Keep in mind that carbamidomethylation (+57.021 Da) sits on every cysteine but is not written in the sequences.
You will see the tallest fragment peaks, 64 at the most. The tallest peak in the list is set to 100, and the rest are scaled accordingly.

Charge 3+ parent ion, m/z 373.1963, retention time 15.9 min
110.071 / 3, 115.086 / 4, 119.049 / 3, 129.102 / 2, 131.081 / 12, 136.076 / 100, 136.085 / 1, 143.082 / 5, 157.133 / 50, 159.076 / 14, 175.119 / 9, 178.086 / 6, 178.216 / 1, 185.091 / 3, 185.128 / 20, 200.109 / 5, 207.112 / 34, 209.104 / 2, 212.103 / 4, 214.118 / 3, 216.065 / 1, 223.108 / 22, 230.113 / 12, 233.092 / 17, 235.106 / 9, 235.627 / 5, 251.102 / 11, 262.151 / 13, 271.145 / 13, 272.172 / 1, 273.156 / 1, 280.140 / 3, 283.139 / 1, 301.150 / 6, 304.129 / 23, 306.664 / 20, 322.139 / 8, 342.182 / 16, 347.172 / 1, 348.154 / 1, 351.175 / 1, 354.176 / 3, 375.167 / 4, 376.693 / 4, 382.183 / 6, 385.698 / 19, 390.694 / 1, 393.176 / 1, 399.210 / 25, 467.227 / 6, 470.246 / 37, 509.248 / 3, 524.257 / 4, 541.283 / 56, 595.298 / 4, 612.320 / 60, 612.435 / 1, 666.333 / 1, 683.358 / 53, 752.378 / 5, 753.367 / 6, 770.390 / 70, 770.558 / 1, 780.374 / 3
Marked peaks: {"y1 +R": 175.119, "y2 +S": 262.151, "y3 +H": 399.210, "y3^2": 200.109, "y4 +A": 470.246, "y4^2": 235.627, "y5 +A": 541.283, "y5^2": 271.145, "y6 +A": 612.320, "y6^2": 306.664, "y7 +A": 683.358, "y7^2": 342.182, "y8 +S": 770.390, "y8^2": 385.698, "y9^2 +Y": 467.227, "b2 +LA": 185.128, "y3-NH3": 382.183, "y5-NH3": 524.257, "y6-NH3": 595.298, "y7-NH3": 666.333, "y8-H2O": 752.378, "y8-NH3": 753.367, "y8-H2O^2": 376.693, "a2": 157.133, "internal AA-CO": 115.086, "internal SA-CO": 131.081, "internal AA": 143.082, "internal SA": 159.076, "internal AY-CO": 207.112, "internal AH": 209.104, "internal SAA-H2O": 212.103, "internal AAA": 214.118, "internal YS-CO": 223.108, "internal SAA": 230.113, "internal YS-H2O": 233.092, "internal AY": 235.106, "internal YS": 251.102, "internal AAH": 280.140, "internal SAAA": 301.150, "internal AYS-H2O": 304.129, "internal AYS": 322.139, "internal AAAH": 351.175, "internal AYSA": 393.176, "imm(H)": 110.071, "imm(Y)": 136.076}
Call: LAYSAAAAHSR (99%)
Modified residues: none
Formula: C48H76N16O15
Intensity explained: 95%
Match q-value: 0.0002
Measured neutral mass: 1116.567 Da
Order taken from the database: L1-A2

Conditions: Synthetic tryptic peptide pools, 1 h LC gradient, Orbitrap Fusion Lumos, DDA with HCD, ion trap CID, ETD fragmentation methods. Recorded for this sample: run type: standard; material: synthetic tryptic peptide pool. Fragmentation = HCD. Sample: chemically synthesised peptides.